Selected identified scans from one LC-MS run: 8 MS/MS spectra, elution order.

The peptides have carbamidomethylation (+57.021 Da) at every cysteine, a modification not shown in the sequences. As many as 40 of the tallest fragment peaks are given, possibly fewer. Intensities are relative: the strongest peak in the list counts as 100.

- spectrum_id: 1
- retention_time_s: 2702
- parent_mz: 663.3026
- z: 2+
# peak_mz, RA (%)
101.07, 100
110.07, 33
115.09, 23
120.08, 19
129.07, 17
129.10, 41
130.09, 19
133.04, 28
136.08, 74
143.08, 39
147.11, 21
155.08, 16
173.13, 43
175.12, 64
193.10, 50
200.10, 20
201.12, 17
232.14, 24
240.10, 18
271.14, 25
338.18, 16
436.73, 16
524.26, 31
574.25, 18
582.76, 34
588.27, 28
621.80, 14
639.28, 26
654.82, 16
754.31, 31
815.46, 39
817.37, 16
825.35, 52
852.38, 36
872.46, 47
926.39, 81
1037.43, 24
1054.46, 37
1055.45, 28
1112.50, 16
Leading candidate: AAQQTADDWYR with an M+1 precursor
Estimated probability: 99%
Close rivals: nothing close
Ions assigned: {"y_1 +R": 175.12, "y_2 +Y": 338.18, "y_3 +W": 524.26, "y_4 +D": 639.28, "y_5 +D": 754.31, "y_6 +A": 825.35, "y_7 +T": 926.39, "y_8 +Q": 1054.46, "b_2 +AA": 143.08, "b_3 +Q": 271.14, "y_8-NH3": 1037.43, "y_9-H2O^2": 582.76, "a_2": 115.09, "internal-AQ": 200.10, "imm. Q": 101.07, "imm. Y": 136.08}

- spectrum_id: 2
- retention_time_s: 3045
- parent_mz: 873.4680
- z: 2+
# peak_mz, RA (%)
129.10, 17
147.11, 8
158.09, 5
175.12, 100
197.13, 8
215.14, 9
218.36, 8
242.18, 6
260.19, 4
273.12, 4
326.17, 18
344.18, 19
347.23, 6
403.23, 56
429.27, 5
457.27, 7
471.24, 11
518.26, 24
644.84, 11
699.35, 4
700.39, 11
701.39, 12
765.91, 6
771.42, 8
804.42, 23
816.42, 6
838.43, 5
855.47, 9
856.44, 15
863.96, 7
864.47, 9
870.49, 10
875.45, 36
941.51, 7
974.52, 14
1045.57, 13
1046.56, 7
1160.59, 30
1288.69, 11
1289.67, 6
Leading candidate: LTELKDAVAGGNTQSIK with an M+1 precursor
Estimated probability: 90%
Close rivals: nothing close
Ions assigned: {"y_1 +K": 147.11, "y_2 +I": 260.19, "y_3 +S": 347.23, "y_8": 804.42, "y_9 +A": 875.45, "y_10 +V": 974.52, "y_11 +A": 1045.57, "y_12 +D": 1160.59, "y_13 +K": 1288.69, "y_13^2": 644.84, "y_14^2 +L": 701.39, "y_15^2 +E": 765.91, "b_2 +LT": 215.14, "b_3 +E": 344.18, "b_4 +L": 457.27, "b_6 +KD": 700.39, "b_7 +A": 771.42, "b_8 +V": 870.49, "b_9 +A": 941.51, "y_1-H2O": 129.10, "y_2-H2O": 242.18, "b_2-H2O": 197.13, "b_3-H2O": 326.17, "a_4": 429.27, "parent-H2O^2": 863.96, "parent-NH3^2": 864.47, "internal-GNT": 273.12}

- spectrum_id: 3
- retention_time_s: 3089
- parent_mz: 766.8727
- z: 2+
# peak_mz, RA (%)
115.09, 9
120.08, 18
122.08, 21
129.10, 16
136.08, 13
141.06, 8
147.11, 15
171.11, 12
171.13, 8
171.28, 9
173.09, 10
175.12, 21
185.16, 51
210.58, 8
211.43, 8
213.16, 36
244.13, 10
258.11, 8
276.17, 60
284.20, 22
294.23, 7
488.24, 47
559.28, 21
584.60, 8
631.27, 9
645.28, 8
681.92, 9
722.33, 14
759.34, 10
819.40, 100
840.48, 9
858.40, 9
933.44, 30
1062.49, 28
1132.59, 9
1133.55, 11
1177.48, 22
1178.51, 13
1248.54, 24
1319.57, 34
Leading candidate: LVAADENPYAPDTR with an M+1 precursor
Estimated probability: 99%
Close rivals: nothing close
Ions assigned: {"y_1 +R": 175.12, "y_2 +T": 276.17, "y_4 +PD": 488.24, "y_5 +A": 559.28, "y_6 +Y": 722.33, "y_7 +P": 819.40, "y_8 +N": 933.44, "y_9 +E": 1062.49, "y_11 +AD": 1248.54, "y_12 +A": 1319.57, "b_2 +LV": 213.16, "b_3 +A": 284.20, "a_2": 185.16, "internal-VA": 171.11, "internal-AAD": 258.11, "internal-PYAPDT": 645.28, "imm. Y": 136.08}

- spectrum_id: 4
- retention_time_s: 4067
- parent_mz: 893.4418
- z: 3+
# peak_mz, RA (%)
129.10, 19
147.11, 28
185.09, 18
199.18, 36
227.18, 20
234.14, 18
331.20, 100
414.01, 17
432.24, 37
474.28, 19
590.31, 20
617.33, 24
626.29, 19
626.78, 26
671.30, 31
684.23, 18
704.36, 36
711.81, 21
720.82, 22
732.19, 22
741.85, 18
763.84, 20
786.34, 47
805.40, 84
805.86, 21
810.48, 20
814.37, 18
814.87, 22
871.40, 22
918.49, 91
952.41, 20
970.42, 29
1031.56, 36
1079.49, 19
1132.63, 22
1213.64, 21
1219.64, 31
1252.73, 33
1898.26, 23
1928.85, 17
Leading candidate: YEHQLDPSPTTSTSTILTNASTPSK with an M+2 precursor
Estimated probability: 99%
Close rivals: nothing close
Ions assigned: {"y_1 +K": 147.11, "y_2 +S": 234.14, "y_3 +P": 331.20, "y_4 +T": 432.24, "y_6 +AS": 590.31, "y_7 +N": 704.36, "y_8 +T": 805.40, "y_9 +L": 918.49, "y_10 +I": 1031.56, "y_11 +T": 1132.63, "y_12 +S": 1219.64, "b_5": 671.30, "b_6 +D": 786.34, "b_8 +PS": 970.42, "y_1-H2O": 129.10, "b_8-H2O": 952.41, "b_11-H2O^2": 626.29, "b_11-NH3^2": 626.78, "b_13-NH3^2": 720.82, "b_14-H2O^2": 763.84, "b_15-H2O^2": 814.37, "b_16-NH3^2": 871.40, "internal-PS": 185.09, "internal-IL-CO": 199.18, "internal-IL": 227.18, "b_15-H2O^2 iso1": 814.87}

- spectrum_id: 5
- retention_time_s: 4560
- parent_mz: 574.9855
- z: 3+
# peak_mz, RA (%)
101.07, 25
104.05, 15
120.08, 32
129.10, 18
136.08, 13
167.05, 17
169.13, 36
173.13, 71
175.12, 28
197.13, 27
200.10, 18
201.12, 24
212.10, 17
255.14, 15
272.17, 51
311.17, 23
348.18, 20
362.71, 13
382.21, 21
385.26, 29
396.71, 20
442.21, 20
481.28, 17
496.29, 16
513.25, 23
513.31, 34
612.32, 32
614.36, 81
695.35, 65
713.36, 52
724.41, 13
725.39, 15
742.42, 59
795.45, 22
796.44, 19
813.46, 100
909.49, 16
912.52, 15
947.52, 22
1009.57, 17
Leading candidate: MPNVAVTPVAQTQLPR with an M+1 precursor
Estimated probability: 99%
Close rivals: nothing close
Ions assigned: {"y_1 +R": 175.12, "y_2 +P": 272.17, "y_3 +L": 385.26, "y_4 +Q": 513.31, "y_5 +T": 614.36, "y_6 +Q": 742.42, "y_7 +A": 813.46, "y_8 +V": 912.52, "y_9 +P": 1009.57, "b_4": 442.21, "b_5 +A": 513.25, "b_6 +V": 612.32, "b_7 +T": 713.36, "b_9 +PV": 909.49, "y_2-NH3": 255.14, "y_4-NH3": 496.29, "y_6-H2O": 724.41, "y_6-NH3": 725.39, "y_6-H2O^2": 362.71, "y_7-H2O": 795.45, "y_7-NH3": 796.44, "b_7-H2O": 695.35, "internal-PV-CO": 169.13, "internal-VT-CO": 173.13, "internal-PV": 197.13, "internal-AQ": 200.10, "internal-VT": 201.12, "internal-PN": 212.10, "internal-PNV": 311.17, "internal-PNVA": 382.21, "internal-PNVAV": 481.28, "imm. Q": 101.07, "imm. M": 104.05}

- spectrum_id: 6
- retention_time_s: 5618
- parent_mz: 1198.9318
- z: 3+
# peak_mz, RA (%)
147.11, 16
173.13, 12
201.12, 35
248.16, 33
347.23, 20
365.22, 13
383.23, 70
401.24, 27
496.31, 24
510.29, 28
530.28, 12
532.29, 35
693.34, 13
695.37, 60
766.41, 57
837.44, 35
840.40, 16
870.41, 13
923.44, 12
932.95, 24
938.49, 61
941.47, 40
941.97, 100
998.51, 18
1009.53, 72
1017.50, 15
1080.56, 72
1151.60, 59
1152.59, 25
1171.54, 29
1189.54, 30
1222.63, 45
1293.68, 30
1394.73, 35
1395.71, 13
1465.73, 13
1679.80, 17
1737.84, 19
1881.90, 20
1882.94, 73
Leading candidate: ILSSEYFTM[+15.9949]TPELQTVSQQTAAAAATAAGQYVTK with an M+1 precursor
Estimated probability: 98%
Close rivals: nothing close
Ions assigned: {"y_1 +K": 147.11, "y_2 +T": 248.16, "y_3 +V": 347.23, "y_4 +Y": 510.29, "y_6 +GQ": 695.37, "y_7 +A": 766.41, "y_8 +A": 837.44, "y_9 +T": 938.49, "y_10 +A": 1009.53, "y_11 +A": 1080.56, "y_12 +A": 1151.60, "y_13 +A": 1222.63, "y_14 +A": 1293.68, "y_15 +T": 1394.73, "b_4": 401.24, "b_5 +E": 530.28, "b_6 +Y": 693.34, "b_7 +F": 840.40, "b_8 +T": 941.47, "b_10 +M[+15.9949]T": 1189.54, "b_4-H2O": 383.23, "b_8-H2O": 923.44, "b_10-H2O": 1171.54, "internal-LS-CO": 173.13, "internal-LS": 201.12}

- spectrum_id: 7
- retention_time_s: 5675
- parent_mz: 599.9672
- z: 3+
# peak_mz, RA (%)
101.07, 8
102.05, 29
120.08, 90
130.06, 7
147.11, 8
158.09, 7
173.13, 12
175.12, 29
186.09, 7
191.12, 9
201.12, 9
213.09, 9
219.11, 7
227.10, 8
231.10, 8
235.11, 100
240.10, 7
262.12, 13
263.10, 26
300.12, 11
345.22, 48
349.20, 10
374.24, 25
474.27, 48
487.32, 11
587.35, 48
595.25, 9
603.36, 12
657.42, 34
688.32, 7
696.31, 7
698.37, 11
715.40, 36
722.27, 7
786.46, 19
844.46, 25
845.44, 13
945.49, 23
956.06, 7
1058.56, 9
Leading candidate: DFFNAGSLTEQLEGLR with an M+1 precursor
Estimated probability: 99%
Close rivals: nothing close
Ions assigned: {"y_1 +R": 175.12, "y_3 +GL": 345.22, "y_4 +E": 474.27, "y_5 +L": 587.35, "y_6 +Q": 715.40, "y_8 +TE": 945.49, "b_2 +DF": 263.10, "b_5 +FNA": 595.25, "y_1-NH3": 158.09, "y_6-NH3": 698.37, "y_6-H2O^2": 349.20, "b_7-NH3": 722.27, "a_2": 235.11, "internal-SL-CO": 173.13, "internal-NA": 186.09, "internal-SL": 201.12, "internal-TE-H2O": 213.09, "internal-TE": 231.10, "internal-FN": 262.12, "imm. Q": 101.07, "imm. E": 102.05, "imm. F": 120.08}

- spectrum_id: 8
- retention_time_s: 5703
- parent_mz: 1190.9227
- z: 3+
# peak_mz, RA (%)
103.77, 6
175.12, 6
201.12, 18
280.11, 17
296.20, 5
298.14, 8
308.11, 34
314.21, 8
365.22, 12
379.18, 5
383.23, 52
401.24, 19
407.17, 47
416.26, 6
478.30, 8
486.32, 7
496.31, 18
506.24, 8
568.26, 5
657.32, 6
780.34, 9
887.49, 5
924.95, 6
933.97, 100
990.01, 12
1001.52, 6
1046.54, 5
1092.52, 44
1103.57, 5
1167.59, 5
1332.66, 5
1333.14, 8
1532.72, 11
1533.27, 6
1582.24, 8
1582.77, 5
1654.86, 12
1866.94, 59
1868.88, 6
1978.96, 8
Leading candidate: CFVVGDNIDTDQIIPAEYLTLVPSKPDEYEK with an M+2 precursor
Estimated probability: 85%
Close rivals: nothing close
Ions assigned: {"y_4": 568.26, "y_6 +PD": 780.34, "y_9 +PSK": 1092.52, "y_18^2": 1046.54, "y_23^2": 1332.66, "b_2 +CF": 308.11, "b_3 +V": 407.17, "b_4 +V": 506.24, "a_2": 280.11, "a_3": 379.18, "internal-PAE": 298.14, "internal-TLV": 314.21}

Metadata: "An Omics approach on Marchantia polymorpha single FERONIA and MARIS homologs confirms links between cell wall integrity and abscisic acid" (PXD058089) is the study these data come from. Organism: Marchantia polymorpha. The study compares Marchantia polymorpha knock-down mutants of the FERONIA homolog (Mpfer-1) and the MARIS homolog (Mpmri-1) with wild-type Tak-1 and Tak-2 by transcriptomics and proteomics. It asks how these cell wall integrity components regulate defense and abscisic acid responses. Sample details: run type: fraction series; material: thallus with rhizoids; pooled conditions: Tak-1, Tak-2, Mpfer-1, Mpmri-1; extract: strong cation exchange fractionation; fraction: SCX fraction 6. Enzyme used for proteolysis: trypsin. Acquisition: HCD on Q Exactive Plus.